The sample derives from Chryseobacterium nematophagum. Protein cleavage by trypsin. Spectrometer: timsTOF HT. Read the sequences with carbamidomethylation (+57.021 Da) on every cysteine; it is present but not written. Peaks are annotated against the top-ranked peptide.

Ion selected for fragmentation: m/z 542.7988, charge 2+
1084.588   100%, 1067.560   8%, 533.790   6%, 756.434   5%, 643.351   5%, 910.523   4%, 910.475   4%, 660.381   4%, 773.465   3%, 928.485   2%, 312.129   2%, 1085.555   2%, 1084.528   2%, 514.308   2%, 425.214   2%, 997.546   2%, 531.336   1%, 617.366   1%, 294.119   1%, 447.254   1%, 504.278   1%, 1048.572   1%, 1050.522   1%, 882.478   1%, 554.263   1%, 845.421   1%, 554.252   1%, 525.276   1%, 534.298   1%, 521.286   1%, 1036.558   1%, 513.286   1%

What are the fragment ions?
294.119 (b3-H2O); 312.129 (b3); 425.214 (b4); 447.254 (y7-NH3(2+)); 514.308 (y4-NH3); 531.336 (y4); 533.790 (p-H2O(2+)); 554.252 (b5); 643.351 (y5-NH3); 660.381 (y5); 756.434 (y6-NH3); 773.465 (y6); 882.478 (a8); 910.475 (b8); 910.523 (y7); 997.546 (y8); 1084.588 (p)

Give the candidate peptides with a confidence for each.
SSHLESLRR
Estimated probability: 99%
Not ruled out: none in contention

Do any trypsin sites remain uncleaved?
1 left uncut: after R8.